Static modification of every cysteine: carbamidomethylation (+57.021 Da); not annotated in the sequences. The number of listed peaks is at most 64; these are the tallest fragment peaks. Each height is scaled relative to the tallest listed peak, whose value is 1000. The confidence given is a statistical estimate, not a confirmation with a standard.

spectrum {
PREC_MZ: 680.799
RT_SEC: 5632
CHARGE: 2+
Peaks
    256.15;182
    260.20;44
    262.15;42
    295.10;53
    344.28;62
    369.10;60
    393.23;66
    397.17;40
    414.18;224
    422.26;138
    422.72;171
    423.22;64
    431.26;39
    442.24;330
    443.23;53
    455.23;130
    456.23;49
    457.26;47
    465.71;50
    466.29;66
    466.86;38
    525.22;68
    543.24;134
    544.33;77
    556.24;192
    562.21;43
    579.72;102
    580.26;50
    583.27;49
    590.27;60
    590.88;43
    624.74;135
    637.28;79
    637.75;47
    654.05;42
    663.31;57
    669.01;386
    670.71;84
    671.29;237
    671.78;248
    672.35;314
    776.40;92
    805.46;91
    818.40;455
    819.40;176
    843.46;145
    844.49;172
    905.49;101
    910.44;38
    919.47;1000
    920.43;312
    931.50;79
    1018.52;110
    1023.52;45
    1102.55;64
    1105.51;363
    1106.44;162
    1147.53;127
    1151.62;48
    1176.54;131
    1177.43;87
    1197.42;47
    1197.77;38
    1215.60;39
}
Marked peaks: y2 (262.15), y3 (393.23), y4 (556.24), y5 (671.29), y6 (818.40), y7 (919.47), y8 (1105.51), y9 (1176.54), y10^2+ (637.28), b3 (256.15), b4 (442.24), b5 (543.24), b7 (805.46), b5-H2O (525.22), a4 (414.18), precursor-H2O^2+ (671.78), b4 iso1 (443.23), y6 iso1 (819.40), y7 iso1 (920.43), y8 iso1 (1106.44), y9 iso1 (1177.43)
Top candidate: SPAWTFDYMSR
Match confidence: confident
Lower-ranked matches: -
PTMs: none
Molecular formula: C62H85N15O18S
Cleavages seen: 9 of 10
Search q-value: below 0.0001
Observed mass: 1359.583 Da
Residues the ladder does not order: S10-R11

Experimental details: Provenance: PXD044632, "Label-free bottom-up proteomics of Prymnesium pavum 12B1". Source species: Prymnesium parvum. The sample: strain: 12B1; material: lyophilized cell pellet; extract: tryptic peptides (urea/SDS lysate). The protease used was trypsin. Precursors were fragmented using CID; instrument: Orbitrap Fusion. Fragment tolerance: 0.5 m/z.